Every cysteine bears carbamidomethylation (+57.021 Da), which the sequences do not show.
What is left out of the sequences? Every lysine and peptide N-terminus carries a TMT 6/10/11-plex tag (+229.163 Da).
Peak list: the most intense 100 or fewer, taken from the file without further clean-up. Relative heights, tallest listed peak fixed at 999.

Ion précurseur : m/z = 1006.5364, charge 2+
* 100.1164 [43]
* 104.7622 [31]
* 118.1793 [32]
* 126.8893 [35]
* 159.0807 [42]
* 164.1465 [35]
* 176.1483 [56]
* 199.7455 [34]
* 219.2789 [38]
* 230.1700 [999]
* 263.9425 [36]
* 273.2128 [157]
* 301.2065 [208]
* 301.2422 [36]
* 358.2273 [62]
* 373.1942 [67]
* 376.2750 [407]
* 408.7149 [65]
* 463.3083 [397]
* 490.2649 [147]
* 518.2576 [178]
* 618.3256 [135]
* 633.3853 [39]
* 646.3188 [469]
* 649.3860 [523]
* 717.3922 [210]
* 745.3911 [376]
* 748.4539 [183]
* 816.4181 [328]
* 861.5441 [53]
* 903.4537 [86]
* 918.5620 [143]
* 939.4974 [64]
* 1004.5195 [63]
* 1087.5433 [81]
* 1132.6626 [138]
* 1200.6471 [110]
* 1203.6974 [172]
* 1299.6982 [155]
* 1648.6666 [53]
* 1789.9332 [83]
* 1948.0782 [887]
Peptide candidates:
* AGCQVASTM[Oxidation]LVWSK (0.99)
PTMs: oxidation on M9
Formula: C82[13C]8H148N20[15N]2O25S2
Mass error: -2.7 ppm
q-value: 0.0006
From protein: Sialidase-1 (NEU1, Q99519)
Taxon: Homo sapiens
Observed mass: 2011.058 Da
Residues the ladder does not order: T8-M9
Fragment ions: 230.17 [whole tag], 273.21 [a1], 301.21 [b1], 358.23 [b2], 376.28 [y1], 463.31 [y2], 490.26 [a3], 518.26 [b3], 618.33 [a4], 646.32 [b4], 649.39 [y3], 717.39 [a5], 745.39 [b5], 748.45 [y4], 816.42 [b6], 861.54 [y5], 903.45 [b7], 1087.54 [b9-CH4SO], 1203.70 [y9-CH4SO], 1299.70 [b11-CH4SO]

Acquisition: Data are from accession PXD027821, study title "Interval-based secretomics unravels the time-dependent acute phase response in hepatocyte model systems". The sample material stems from Homo sapiens. Cleaved with trypsin. Instrument = Q Exactive.